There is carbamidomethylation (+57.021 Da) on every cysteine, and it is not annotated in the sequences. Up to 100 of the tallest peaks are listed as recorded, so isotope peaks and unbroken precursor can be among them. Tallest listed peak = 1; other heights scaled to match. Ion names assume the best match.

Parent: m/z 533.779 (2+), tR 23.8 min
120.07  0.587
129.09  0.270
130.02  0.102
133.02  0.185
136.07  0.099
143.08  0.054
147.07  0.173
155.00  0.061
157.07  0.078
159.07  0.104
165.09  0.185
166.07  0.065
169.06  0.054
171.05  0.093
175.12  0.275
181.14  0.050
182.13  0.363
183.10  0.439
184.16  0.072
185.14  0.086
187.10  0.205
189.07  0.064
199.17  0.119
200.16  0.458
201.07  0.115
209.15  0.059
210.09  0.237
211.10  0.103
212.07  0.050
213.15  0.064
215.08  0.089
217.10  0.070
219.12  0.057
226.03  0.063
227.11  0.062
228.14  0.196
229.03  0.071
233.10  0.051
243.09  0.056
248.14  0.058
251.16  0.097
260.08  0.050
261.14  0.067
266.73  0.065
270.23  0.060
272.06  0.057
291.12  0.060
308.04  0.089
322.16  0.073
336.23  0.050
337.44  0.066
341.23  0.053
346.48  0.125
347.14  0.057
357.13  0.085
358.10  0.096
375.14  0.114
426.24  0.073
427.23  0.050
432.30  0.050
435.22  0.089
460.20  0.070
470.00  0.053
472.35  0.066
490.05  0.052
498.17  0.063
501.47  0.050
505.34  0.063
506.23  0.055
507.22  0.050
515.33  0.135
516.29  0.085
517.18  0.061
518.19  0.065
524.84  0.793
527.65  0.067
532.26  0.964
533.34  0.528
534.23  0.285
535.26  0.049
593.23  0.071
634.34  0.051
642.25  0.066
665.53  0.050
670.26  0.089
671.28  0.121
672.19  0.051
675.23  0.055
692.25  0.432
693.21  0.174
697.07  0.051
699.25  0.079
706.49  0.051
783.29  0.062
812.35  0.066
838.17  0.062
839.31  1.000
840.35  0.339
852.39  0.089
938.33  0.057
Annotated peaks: imm F (120.07) | y1-H2O (157.07) | y1 (175.12) | a2 (200.16) | b2-H2O (210.09) | b2 (228.14) | y2 (322.16) | a3 (347.14) | b3-H2O (357.13) | b3-NH3 (358.10) | b3 (375.14) | y3 (435.22) | y4-NH3 (515.33) | b4-NH3 (518.19) | precursor-H2O²⁺ (524.84) | y5-NH3 (675.23) | y5 (692.25) | y5 iso1 (693.21) | y6 (839.31) | y6 iso1 (840.35)
Potential peptides:
1. QVFCPLFR (prob. 99%)
Theoretical neutral mass: 1065.5430 Da; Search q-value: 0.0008; Species: Drosophila melanogaster; Precursor neutral mass: 1065.543 Da; Residues the ladder does not order: Q1-V2, C4-P5

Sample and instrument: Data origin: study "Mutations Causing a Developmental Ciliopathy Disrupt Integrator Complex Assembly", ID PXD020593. Species listed for the study: Drosophila melanogaster and Homo sapiens. Protease for the digest: trypsin. Spectra from Orbitrap Fusion. MS2 resolution: low (0.5 m/z tolerance).